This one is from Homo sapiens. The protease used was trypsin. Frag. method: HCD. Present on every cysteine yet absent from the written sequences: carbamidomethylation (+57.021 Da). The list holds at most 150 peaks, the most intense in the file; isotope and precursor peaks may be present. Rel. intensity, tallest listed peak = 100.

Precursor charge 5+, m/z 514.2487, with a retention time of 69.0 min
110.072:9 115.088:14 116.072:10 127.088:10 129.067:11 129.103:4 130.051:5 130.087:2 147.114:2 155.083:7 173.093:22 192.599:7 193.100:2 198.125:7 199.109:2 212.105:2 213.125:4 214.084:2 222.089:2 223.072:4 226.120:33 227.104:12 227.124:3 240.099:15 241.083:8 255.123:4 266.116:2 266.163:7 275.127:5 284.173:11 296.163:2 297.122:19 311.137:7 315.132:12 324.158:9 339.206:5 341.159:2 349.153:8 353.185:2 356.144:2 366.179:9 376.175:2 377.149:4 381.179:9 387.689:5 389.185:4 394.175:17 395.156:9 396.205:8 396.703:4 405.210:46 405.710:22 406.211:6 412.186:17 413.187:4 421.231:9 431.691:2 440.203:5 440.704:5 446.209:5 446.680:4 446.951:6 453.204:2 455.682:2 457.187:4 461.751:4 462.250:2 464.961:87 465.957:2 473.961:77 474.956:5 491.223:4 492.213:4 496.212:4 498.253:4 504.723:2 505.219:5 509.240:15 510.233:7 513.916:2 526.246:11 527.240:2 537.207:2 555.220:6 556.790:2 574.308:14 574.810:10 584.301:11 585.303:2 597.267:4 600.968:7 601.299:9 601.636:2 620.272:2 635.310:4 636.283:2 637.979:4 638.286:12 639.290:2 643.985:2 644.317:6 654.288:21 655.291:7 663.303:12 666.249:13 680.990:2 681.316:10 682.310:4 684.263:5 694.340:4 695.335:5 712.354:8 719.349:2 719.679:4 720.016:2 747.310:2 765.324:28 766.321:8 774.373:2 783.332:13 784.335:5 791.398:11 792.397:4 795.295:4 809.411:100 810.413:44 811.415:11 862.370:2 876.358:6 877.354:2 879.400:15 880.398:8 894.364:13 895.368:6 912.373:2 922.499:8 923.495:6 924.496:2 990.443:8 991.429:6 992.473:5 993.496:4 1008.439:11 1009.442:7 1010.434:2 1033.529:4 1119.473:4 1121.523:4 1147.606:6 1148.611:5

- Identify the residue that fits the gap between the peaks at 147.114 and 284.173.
  Peak-to-peak difference 137.059; matches histidine (H), residue mass 137.059.

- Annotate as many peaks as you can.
  147.114 [y1] | 284.173 [y2] | 421.231 [y3] | 584.301 [y4] | 712.354 [y5] | 809.411 [y6] | 405.210 [y6++] | 922.499 [y7] | 461.751 [y7++] | 1147.606 [y9] | 574.308 [y9++] | 600.968 [y16+++] | 643.985 [y17+++] | 719.349 [y19+++] | 315.132 [b3] | 412.186 [b4] | 509.240 [b5] | 638.286 [b6] | 992.473 [b19++] | 129.103 [y1-H2O] | 130.087 [y1-NH3] | 266.163 [y2-H2O] | 695.335 [y5-NH3] | 1033.529 [y8-NH3] | 791.398 [y13-H2O++] | 240.099 [b2-H2O] | 241.083 [b2-NH3] | 297.122 [b3-H2O] | 394.175 [b4-H2O] | 395.156 [b4-NH3] | 491.223 [b5-H2O] | 492.213 [b5-NH3] | 620.272 [b6-H2O] | 894.364 [b9-NH3] | 324.158 [int(PPE)] | 339.206 [int(PQL)] | 366.179 [int(HEV)] | 381.179 [int(GPPE)] | 389.185 [int(PQY)] | 453.204 [int(PPEE)] | 526.246 [int(PQYH)] | 663.303 [int(PQYHH)] | 110.072 [H immonium] | 405.710 [y6++ M+1] | 406.211 [y6++ M+2] | 413.187 [b4 M+1] | 462.250 [y7++ M+1] | 574.810 [y9++ M+1] | 585.303 [y4 M+1] | 601.299 [y16+++ M+1] | 601.636 [y16+++ M+2] | 639.290 [b6 M+1] | 719.679 [y19+++ M+1] | 720.016 [y19+++ M+2] | 810.413 [y6 M+1] | 811.415 [y6 M+2] | 895.368 [b9-NH3 M+1] | 923.495 [y7 M+1] | 924.496 [y7 M+2] | 1148.611 [y9 M+1]

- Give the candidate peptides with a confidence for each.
  EQGPPEEGSGSHEVPQLPQYHHK
Reliability: 99%
Alternatives: none close

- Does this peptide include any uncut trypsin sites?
  None present.

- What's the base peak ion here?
  m/z 809.411 is assigned as y6, that is, the last 6 residues (PQYHHK), charge 1+.